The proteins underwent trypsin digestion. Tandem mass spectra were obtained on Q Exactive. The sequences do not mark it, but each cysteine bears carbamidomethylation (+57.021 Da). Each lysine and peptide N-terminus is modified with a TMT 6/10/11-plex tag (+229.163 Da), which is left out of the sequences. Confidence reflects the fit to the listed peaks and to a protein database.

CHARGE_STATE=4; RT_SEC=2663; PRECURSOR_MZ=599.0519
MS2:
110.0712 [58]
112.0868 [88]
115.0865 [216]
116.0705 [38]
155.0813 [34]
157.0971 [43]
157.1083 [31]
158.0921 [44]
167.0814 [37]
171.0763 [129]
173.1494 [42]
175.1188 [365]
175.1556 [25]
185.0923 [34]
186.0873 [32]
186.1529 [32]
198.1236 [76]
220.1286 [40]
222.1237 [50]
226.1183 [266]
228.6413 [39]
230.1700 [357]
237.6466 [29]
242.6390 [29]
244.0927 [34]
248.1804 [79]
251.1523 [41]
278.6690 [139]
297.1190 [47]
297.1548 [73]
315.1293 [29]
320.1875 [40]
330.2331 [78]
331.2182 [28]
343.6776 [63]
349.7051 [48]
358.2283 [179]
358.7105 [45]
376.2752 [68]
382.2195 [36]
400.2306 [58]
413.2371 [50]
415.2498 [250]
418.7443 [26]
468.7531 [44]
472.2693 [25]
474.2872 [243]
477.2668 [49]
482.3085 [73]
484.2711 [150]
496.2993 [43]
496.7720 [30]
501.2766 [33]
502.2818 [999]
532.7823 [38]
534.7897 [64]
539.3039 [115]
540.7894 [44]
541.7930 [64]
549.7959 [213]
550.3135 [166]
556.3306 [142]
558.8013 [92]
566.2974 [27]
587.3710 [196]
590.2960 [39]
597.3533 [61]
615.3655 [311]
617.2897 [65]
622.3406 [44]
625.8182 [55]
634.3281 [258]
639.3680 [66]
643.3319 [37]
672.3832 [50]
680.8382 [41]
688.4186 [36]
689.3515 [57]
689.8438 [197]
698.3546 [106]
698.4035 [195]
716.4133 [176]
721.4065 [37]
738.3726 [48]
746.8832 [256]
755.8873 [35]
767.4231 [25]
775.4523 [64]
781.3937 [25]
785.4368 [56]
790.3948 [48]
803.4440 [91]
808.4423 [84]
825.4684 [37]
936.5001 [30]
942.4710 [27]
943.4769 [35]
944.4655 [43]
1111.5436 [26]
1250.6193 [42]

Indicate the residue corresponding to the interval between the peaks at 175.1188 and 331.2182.
The two peaks differ by 156.0994; this matches arginine (R), residue mass 156.1011.

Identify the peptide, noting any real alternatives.
  QGSITSPQANEQSVT(+79.97)PQRR	high, 99%

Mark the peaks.
502.2818 -> b3 | 175.1188 -> y1 | 230.1700 -> cleaved tag | 615.3655 -> b4 | 226.1183 -> PQ internal | 634.3281 -> y11-H3PO4(2+) | 746.8832 -> y13-H3PO4(2+) | 415.2498 -> b2 | 474.2872 -> a3 | 587.3710 -> a4 | 698.4035 -> b5-H2O | 358.2283 -> b1 | 716.4133 -> b5 | 484.2711 -> b3-H2O | 556.3306 -> y4 | 278.6690 -> y4(2+) | 539.3039 -> y4-NH3 | 698.3546 -> y12-H3PO4(2+) | 803.4440 -> b6 | 112.0868 -> immonium R-NH3 | 330.2331 -> a1 | 198.1236 -> PQ-CO internal | 297.1548 -> PQA internal | 639.3680 -> y5-H3PO4 | 541.7930 -> y9-H3PO4(2+) | 775.4523 -> a6 | 597.3533 -> b4-H2O | 785.4368 -> b6-H2O | 413.2371 -> y7-H3PO4(2+) | 477.2668 -> y8-H3PO4(2+) | 790.3948 -> y14-H3PO4(2+) | 297.1190 -> ANE-H2O internal | 158.0921 -> y1-NH3 | 157.0971 -> SP-CO internal | 320.1875 -> y5-H3PO4(2+) | 167.0814 -> SP-H2O internal | 825.4684 -> y7-H3PO4 | 688.4186 -> a5 | 382.2195 -> PQR internal | 185.0923 -> SP internal | 244.0927 -> NE internal | 186.0873 -> AN internal | 157.1083 -> y1-H2O | 315.1293 -> ANE internal | 331.2182 -> y2